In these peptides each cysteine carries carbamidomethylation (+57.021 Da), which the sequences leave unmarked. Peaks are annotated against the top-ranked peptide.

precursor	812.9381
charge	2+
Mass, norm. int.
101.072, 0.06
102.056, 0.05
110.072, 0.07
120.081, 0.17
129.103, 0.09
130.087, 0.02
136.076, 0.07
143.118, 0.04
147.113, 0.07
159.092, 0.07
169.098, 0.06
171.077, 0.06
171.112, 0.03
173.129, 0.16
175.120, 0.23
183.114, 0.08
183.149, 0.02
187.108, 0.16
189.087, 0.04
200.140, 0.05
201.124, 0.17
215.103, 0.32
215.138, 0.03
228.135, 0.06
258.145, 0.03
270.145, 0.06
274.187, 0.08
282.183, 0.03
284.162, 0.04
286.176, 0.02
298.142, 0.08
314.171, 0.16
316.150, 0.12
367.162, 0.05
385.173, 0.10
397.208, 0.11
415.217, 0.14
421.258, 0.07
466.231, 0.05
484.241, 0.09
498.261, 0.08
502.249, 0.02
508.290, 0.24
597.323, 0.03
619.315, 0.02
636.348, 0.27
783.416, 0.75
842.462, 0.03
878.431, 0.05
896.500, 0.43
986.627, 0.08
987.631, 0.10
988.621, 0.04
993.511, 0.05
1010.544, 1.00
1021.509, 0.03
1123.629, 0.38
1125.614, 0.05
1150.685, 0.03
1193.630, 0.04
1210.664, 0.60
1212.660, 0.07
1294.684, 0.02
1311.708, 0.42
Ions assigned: 175.120 is y1, 274.187 is y2, 421.258 is y3, 508.290 is y4, 636.348 is y5, 783.416 is y6, 896.500 is y7, 1010.544 is y8, 1123.629 is y9, 1210.664 is y10, 1311.708 is y11, 215.103 is b2, 314.171 is b3, 415.217 is b4, 502.249 is b5, 842.462 is b8, 619.315 is y5-NH3, 993.511 is y8-NH3, 1193.630 is y10-NH3, 1294.684 is y11-NH3, 397.208 is b4-H2O, 484.241 is b5-H2O, 597.323 is b6-H2O, 187.108 is a2, 286.176 is a3, 171.077 is int(TS-H2O), 173.129 is int(VT-CO), 183.114 is int(VT-H2O), 189.087 is int(TS), 200.140 is int(LN-CO), 201.124 is int(VT), 228.135 is int(LN), 298.142 is int(DVT-H2O), 316.150 is int(DVT), 101.072 is Imm-Q, 120.081 is Imm-F
Candidates, best first: {"VDVTSLNLFQSFVR": "99%"}
Modifications: none | Elemental formula: C74H117N19O22 | Precursor mass error: -0.3 ppm | Intensity explained: 82% | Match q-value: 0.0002 | From protein: MPN domain-containing protein (Tb03.1J15.630, Q57XW1) | Protein positions: 96-109 | Observed mass: 1623.862 Da

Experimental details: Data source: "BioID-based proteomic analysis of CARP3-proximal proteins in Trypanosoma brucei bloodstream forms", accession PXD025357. The sample analysed here came from Trypanosoma brucei. Recorded for this sample: material: cells; time: bloodstream form. For digestion, trypsin was used. Instrument | Q Exactive. Note that fragments of known charge are reported as if singly charged.